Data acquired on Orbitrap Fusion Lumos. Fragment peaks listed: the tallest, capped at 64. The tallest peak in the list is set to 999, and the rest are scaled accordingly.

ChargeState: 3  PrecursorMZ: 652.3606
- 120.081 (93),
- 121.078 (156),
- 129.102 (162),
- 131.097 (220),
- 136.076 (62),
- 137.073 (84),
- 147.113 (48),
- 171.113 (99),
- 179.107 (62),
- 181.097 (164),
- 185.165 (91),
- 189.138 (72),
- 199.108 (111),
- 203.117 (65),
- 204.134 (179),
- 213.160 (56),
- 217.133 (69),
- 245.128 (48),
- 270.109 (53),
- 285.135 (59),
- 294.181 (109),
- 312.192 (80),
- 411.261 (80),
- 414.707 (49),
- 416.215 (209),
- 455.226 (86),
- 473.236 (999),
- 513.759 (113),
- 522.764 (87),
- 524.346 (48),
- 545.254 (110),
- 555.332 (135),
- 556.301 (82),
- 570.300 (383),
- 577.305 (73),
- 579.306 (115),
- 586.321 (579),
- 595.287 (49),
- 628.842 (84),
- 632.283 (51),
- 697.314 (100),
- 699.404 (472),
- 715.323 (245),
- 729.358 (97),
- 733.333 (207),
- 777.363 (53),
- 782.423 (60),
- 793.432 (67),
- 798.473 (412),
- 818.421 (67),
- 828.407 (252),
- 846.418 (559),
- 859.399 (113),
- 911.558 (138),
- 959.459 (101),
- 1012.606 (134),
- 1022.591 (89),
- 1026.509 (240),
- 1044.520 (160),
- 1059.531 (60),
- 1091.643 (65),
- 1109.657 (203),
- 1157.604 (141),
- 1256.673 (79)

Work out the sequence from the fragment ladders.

The precursor at m/z 652.3606, charge 3+, has a neutral mass of 1954.060 Da.

Reading from the C-terminal end, the y series starts at water plus a proton (19.018):
y1 147.113: +128.095 = K
y2 204.134: +57.021 = G
y4 416.215: +212.081 = a gap that could be D + P
y5 473.236: +57.021 = G
y6 586.321: +113.085 = L/I
y7 699.404: +113.083 = L/I
y8 798.473: +99.069 = V
y9 911.558: +113.085 = L/I
y10 1012.606: +101.048 = T
y11 1109.657: +97.051 = P
The whole peptide (MH+) lies 845.41 above the last y ion, matching a gap (residues unknown)

b ions read from the N-terminal end; the starting point is a proton (1.007):
b2 285.135: +284.128 = a gap that could be F + H
b4 545.254: +260.119 = a gap that could be L/I + M(+15.99), or P + Y
b5 632.283: +87.029 = S
b6 733.333: +101.050 = T
b7 846.418: +113.085 = L/I
b9 1044.520: +198.102 = a gap that could be P + T
b10 1157.604: +113.084 = L/I
b11 1256.673: +99.069 = V

Reading, N- to C-terminus: <gap 284.128><gap 260.119>STLPTLVLLG<gap 212.081>GK (unresolved stretches are given as masses). Each L may be isoleucine.

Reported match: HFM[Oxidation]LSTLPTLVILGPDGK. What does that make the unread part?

HF weighs 284.127, for the gap of 284.128.
M[Oxidation]L weighs 260.119, for the gap of 260.119.
PD weighs 212.080, for the gap of 212.081.
Calculated mass 1954.060 Da; observed 1954.060 Da.

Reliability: 99%
Identified fragments:
120.081	Imm-F
129.102	y1-H2O
147.113	y1
171.113	internal LG
181.097	internal PT-H2O
185.165	internal LV-CO
199.108	internal PT
204.134	y2
213.160	internal LV
270.109	internal GPD
285.135	b2
294.181	internal TLP-H2O
312.192	internal TLP
411.261	internal PTLV
414.707	b7-H2O 2+
416.215	y4
455.226	y5-H2O
473.236	y5
513.759	b9-H2O 2+
522.764	b9 2+
524.346	internal PTLVI
545.254	b4
555.332	y11 2+
570.300	b10-H2O 2+
579.306	b10 2+
586.321	y6
628.842	b11 2+
632.283	b5
699.404	y7
715.323	b6-H2O
733.333	b6
782.423	b7-CH4SO
798.473	y8
818.421	a7
828.407	b7-H2O
846.418	b7
911.558	y9
1012.606	y10
1026.509	b9-H2O
1044.520	b9
1091.643	y11-H2O
1109.657	y11
1157.604	b10
1256.673	b11